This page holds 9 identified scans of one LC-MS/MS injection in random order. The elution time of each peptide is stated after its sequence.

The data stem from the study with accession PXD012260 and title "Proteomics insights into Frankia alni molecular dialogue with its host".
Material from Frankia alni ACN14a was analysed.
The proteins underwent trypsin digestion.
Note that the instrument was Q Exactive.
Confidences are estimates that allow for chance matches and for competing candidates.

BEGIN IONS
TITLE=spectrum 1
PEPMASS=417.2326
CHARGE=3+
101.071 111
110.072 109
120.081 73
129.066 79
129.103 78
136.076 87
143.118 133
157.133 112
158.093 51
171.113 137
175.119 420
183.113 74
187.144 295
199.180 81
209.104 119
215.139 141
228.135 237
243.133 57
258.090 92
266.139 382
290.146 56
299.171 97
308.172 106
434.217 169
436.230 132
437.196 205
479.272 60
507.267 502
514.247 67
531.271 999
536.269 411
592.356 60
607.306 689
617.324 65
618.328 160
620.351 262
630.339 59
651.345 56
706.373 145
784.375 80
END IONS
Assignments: 101.071 imm. Q, 110.072 imm. H, 158.093 y1-NH3, 175.119 y1, 209.104 b2, 228.135 internal VQ, 258.090 internal PC(cam), 266.139 y4++, 299.171 internal VQA, 308.172 b3, 434.217 y3, 436.230 b4, 479.272 a5, 507.267 b5, 514.247 y4-NH3, 531.271 y4, 592.356 a6, 620.351 b6, 630.339 y5
Possible peptides: {"AHVQALVPC(cam)VR": "near certain, 99%"}
RT: 30.0 min

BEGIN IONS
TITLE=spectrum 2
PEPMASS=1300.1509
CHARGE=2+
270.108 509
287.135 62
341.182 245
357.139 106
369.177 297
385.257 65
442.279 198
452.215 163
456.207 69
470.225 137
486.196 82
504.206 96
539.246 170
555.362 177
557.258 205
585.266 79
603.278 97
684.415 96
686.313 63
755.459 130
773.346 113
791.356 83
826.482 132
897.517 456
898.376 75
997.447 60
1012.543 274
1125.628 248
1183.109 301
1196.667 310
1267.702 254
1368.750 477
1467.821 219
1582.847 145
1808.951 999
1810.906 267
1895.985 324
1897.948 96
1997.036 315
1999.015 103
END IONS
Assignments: 270.108 internal PGD, 357.139 internal SPGD, 369.177 internal PGDV, 385.257 y3, 442.279 y4, 470.225 internal PGDVT, 486.196 b5-H2O, 504.206 b5, 555.362 y5, 557.258 internal PGDVTS, 585.266 b6-H2O, 603.278 b6, 686.313 b7-H2O, 773.346 b8-H2O, 791.356 b8, 826.482 y8, 897.517 y9, 1012.543 y10, 1125.628 y11, 1183.109 y24++, 1196.667 y12, 1267.702 y13, 1368.750 y14, 1467.821 y15, 1582.847 y16, 1808.951 y18, 1895.985 y19, 1997.036 y20
Possible peptides: {"FSPGDVTSPEDVTAALDAAAELGPLR": "near certain, 99%"}
RT: 60.2 min

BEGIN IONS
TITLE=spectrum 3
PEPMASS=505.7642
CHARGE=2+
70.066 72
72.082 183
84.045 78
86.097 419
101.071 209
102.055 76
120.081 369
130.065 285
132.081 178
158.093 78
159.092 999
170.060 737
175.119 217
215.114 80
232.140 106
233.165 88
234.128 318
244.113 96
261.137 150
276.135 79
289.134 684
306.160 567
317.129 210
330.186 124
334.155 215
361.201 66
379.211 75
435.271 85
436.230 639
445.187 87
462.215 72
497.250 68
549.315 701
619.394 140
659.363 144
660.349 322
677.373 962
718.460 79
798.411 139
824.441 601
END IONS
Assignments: 84.045 imm. Q-NH3, 86.097 imm. L/I, 101.071 imm. Q, 120.081 imm. F, 158.093 y1-NH3, 159.092 imm. W, 175.119 y1, 215.114 y2-NH3, 232.140 y2, 276.135 internal FQ, 306.160 a2, 334.155 b2, 361.201 y3-H2O, 379.211 y3, 436.230 y4, 445.187 b3-NH3, 462.215 b3, 497.250 parent-NH3++, 549.315 y5, 660.349 y6-NH3, 677.373 y6, 824.441 y7
Possible peptides: {"WFQLGFGR": "near certain, 99%"}
Another precursor seems to contribute: SRGPASLEVLALFR/3 at m/z 505.96, with 435.271 y3, 619.394 y5, 718.460 y6, 798.411 b8
RT: 55.0 min

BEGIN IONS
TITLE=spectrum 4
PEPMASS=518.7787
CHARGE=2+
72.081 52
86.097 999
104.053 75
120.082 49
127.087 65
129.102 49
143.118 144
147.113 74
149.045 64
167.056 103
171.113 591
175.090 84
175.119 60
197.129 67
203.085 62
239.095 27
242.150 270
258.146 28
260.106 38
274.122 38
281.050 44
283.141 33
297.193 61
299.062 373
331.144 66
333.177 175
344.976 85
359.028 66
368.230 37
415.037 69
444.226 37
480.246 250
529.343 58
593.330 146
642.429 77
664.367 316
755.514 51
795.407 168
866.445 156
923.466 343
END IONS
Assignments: 86.097 imm. L/I, 104.053 imm. M, 120.082 imm. F, 129.102 y1-H2O, 143.118 a2, 147.113 y1, 171.113 b2, 175.090 internal AM-CO, 203.085 internal AM, 242.150 b3, 258.146 y2-H2O, 260.106 internal GAM, 274.122 internal AMA, 331.144 internal GAMA, 333.177 y3, 444.226 b5, 480.246 y4, 593.330 y5, 664.367 y6, 795.407 y7, 866.445 y8, 923.466 y9
Possible peptides: {"LGAMALFGEK": "near certain, 99%"}
RT: 50.8 min

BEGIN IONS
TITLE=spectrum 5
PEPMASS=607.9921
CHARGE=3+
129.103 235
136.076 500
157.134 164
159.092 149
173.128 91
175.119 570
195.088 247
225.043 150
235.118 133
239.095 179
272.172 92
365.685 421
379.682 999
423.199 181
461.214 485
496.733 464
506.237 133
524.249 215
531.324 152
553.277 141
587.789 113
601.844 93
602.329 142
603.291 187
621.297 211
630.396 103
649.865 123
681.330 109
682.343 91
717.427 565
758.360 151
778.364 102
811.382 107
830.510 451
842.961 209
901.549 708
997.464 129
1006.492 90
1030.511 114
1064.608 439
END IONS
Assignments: 136.076 imm. Y, 175.119 y1, 195.088 b2, 235.118 internal PH, 379.682 b7++, 423.199 b4, 461.214 b8++, 496.733 b9++, 506.237 b5-H2O, 524.249 b5, 531.324 y4, 553.277 b10++, 587.789 b11-H2O++, 603.291 b6-H2O, 621.297 b6, 630.396 y5, 649.865 y11++, 717.427 y6, 758.360 b7, 830.510 y7, 842.961 y15++, 901.549 y8, 1064.608 y9
Possible peptides: {"HGLDTPHYAISVIKDR": "near certain, 99%"}
RT: 32.0 min

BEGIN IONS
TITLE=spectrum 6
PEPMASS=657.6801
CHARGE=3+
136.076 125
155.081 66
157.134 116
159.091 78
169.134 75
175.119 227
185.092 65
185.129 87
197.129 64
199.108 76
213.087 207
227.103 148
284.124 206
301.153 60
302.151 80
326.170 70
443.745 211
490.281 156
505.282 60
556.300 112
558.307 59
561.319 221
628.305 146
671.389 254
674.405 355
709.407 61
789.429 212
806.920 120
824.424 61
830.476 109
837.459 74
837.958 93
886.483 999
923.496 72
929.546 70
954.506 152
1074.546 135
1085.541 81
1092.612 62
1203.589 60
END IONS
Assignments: 155.081 internal PG, 157.134 internal LA-CO, 175.119 y1, 185.092 internal PD-CO, 185.129 internal LA, 199.108 internal PE-CO, 213.087 internal PD, 227.103 internal PE, 284.124 internal PEG, 302.151 internal PGF, 326.170 internal PDL, 443.745 y8++, 490.281 y4, 561.319 y5, 671.389 b7, 674.405 y6, 789.429 y7, 886.483 y8, 954.506 b10, 1074.546 y10, 1085.541 b11, 1203.589 y11
Possible peptides: {"LGKAPGFPEGMPDLAALMR": "near certain, 99%"}
RT: 56.2 min

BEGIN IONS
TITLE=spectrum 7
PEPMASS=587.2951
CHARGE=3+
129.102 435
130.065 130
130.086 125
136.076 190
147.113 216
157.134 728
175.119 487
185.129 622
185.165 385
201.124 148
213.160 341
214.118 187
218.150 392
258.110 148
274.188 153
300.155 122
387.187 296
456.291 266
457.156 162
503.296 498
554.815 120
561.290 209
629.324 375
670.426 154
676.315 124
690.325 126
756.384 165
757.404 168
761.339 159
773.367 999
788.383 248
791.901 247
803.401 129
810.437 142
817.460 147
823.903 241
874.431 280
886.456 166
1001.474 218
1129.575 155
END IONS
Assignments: 129.102 y1-H2O, 130.086 y1-NH3, 147.113 y1, 157.134 a2, 185.129 b2, 201.124 y2-NH3, 218.150 y2, 258.110 internal AAD, 300.155 internal ADL, 387.187 y7++, 457.156 internal PDDE, 561.290 y5, 676.315 y6, 756.384 y14-CH4SO++, 773.367 y7, 788.383 y14++, 791.901 y15-CH4SO++, 810.437 b8-CH4SO, 823.903 y15++, 874.431 b8, 886.456 y8, 1001.474 y9, 1129.575 y10
Possible peptides: {"IAADLM(ox)KDIPDDEVAK": "near certain, 99%"}
RT: 36.4 min

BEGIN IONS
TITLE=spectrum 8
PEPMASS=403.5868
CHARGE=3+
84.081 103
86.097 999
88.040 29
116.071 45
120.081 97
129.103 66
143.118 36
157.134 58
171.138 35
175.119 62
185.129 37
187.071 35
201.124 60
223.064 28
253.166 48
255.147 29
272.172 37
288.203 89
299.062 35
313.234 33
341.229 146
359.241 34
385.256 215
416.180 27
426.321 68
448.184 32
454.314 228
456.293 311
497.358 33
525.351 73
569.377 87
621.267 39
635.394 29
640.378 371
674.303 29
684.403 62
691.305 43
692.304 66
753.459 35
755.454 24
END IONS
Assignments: 86.097 imm. L/I, 88.040 imm. D, 116.071 y1, 157.134 internal AL-CO, 185.129 internal AL, 187.071 internal AD, 255.147 y2-NH3, 272.172 y2, 313.234 a3, 341.229 b3, 385.256 y3, 426.321 a4, 454.314 b4, 456.293 y4, 497.358 a5, 525.351 b5, 569.377 y5, 640.378 b6, 684.403 y6, 753.459 b7
Possible peptides: {"RALIADLALRP": "near certain, 99%"}
RT: 45.6 min

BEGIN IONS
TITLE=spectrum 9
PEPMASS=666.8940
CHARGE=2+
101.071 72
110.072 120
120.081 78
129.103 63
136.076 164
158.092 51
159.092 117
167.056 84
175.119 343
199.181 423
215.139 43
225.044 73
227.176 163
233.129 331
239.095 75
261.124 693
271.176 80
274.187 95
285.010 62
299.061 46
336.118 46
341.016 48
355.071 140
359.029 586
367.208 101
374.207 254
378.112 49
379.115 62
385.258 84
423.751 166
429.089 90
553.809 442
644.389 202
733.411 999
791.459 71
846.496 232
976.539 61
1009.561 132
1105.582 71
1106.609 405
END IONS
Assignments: 110.072 imm. H, 136.076 imm. Y, 158.092 y1-NH3, 175.119 y1, 199.181 a2, 227.176 b2, 233.129 internal PY-CO, 261.124 internal PY, 271.176 y2-NH3, 367.208 y6++, 374.207 internal LPY, 385.258 y3, 423.751 y7++, 553.809 y9++, 733.411 y6, 846.496 y7, 1009.561 y8, 1106.609 y9
Possible peptides: {"LLPYLPNHPLR": "near certain, 99%"}
RT: 42.2 min